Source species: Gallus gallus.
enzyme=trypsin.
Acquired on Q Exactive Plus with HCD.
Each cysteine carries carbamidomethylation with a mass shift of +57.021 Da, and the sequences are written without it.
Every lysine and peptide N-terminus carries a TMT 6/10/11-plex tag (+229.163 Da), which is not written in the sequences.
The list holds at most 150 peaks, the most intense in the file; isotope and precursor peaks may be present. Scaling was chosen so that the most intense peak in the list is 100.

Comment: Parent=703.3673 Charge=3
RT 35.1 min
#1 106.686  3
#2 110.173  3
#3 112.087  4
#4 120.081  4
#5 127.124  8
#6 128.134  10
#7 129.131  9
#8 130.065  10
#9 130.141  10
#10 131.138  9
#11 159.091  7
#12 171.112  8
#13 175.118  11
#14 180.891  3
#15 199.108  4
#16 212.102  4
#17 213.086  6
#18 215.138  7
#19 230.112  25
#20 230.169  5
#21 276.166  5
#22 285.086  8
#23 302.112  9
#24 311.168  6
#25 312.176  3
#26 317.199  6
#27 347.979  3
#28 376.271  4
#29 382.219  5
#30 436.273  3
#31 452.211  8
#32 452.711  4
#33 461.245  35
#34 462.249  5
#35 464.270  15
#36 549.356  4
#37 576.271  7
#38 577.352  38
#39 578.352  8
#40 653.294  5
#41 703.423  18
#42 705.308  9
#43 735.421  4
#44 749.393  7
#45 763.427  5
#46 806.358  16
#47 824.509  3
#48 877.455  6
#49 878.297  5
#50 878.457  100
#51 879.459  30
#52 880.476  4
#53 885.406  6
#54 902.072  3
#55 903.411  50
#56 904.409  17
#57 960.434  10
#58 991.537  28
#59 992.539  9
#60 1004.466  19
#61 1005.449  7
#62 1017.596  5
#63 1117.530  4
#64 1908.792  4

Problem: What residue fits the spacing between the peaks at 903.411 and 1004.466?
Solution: The distance between the peaks is 101.055, which fits the residue mass of threonine (T), 101.048.

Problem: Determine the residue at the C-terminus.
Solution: R (arginine).

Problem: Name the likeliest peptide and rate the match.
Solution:
1. SFIWDLITPTEDGQTR, 0.99

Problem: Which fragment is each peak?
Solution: 112.087 imm R-NH3, 120.081 imm F, 127.124 reporter, 128.134 reporter, 129.131 reporter, 130.141 reporter, 131.138 reporter, 159.091 imm W, 171.112 internal-TP-CO, 175.118 y1, 199.108 internal-TP, 212.102 internal-QT-H2O, 215.138 internal-IT, 230.112 internal-QT, 230.169 cleaved tag, 276.166 y2, 302.112 internal-WD, 317.199 b1, 436.273 a2, 452.211 y8 2+, 452.711 y8 2+ M+1, 461.245 y4, 462.249 y4 M+1, 464.270 b2, 549.356 a3, 576.271 y5, 577.352 b3, 578.352 b3 M+1, 705.308 y6, 763.427 b4, 806.358 y7, 878.457 b5, 879.459 b5 M+1, 885.406 y8-H2O, 903.411 y8, 904.409 y8 M+1, 991.537 b6, 992.539 b6 M+1, 1004.466 y9, 1117.530 y10

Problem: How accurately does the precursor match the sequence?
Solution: The calculated m/z equals 703.3669; accordingly, the error equals +0.6 ppm.

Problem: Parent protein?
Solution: Chromodomain helicase DNA binding protein 9 (CHD9, A0A8V0ZM70), residues 1548 to 1563.

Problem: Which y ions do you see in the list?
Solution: y1, y2, y4, y5, y6, y7, y8, y9 and y10.